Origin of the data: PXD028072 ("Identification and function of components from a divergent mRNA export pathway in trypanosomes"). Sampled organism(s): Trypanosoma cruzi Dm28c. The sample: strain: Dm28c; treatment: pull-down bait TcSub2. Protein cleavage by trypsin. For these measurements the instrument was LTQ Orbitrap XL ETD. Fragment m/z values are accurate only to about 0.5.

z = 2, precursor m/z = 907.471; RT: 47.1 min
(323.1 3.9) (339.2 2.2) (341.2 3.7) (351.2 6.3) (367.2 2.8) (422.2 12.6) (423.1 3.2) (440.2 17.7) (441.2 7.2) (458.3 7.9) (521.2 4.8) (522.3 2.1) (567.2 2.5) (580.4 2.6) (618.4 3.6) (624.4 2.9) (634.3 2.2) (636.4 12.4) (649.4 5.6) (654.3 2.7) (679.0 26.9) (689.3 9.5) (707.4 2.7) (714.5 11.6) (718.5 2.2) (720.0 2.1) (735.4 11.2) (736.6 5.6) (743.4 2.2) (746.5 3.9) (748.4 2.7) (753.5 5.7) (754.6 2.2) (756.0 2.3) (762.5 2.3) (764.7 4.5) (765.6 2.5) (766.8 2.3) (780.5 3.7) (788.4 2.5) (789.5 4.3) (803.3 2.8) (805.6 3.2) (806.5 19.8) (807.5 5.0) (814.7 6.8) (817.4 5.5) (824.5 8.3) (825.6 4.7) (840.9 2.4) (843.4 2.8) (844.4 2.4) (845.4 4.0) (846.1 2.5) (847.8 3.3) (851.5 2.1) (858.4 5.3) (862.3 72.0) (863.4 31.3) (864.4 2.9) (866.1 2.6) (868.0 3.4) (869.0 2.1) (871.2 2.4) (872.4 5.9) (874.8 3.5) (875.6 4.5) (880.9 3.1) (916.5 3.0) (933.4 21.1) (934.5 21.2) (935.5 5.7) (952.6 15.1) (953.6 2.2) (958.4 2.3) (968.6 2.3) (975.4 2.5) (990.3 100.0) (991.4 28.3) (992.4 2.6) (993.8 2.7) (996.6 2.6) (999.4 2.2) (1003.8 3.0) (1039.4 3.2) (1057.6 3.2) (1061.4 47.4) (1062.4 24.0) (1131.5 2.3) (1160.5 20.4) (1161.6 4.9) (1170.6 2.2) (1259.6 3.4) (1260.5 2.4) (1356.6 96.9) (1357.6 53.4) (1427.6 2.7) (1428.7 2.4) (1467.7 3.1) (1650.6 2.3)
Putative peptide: SVVTAPVVAGAPEC[Carbamidomethyl]ESIK
Match probability: 0.99
Other candidates: nothing close
Chemical formula: C78H132N20O27S
Theoretical neutral mass: 1812.9292 Da
Share of listed intensity explained: 75%
Bond coverage: 9 of 17
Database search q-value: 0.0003
Source protein: Uncharacterized protein (TCDM_02643, V5BQQ6)
Residues: 531-548
Organism: Trypanosoma cruzi
Order taken from the database: S1-T4, P12-E15, S16-K18
What each peak is:
440.2	b5-H2O
441.2	b5-H2O isotope
636.4	y5 or b7-H2O
654.3	b7
679.0	y13^2+
714.5	y14^2+
735.4	b8-H2O
753.5	b8
754.6	b8 isotope
806.5	b9-H2O
807.5	b9-H2O isotope
824.5	b9
825.6	b9 isotope
845.4	y7-NH3
862.3	y7
863.4	y7 isotope
933.4	y8
934.5	b11-H2O
935.5	b11-H2O isotope
952.6	b11
953.6	b11 isotope
990.3	y9
991.4	y9 isotope
1061.4	y10
1062.4	y10 isotope
1160.5	y11
1161.6	y11 isotope
1259.6	y12
1260.5	y12 isotope
1356.6	y13
1357.6	y13 isotope
1427.6	y14
1428.7	y14 isotope
1467.7	b15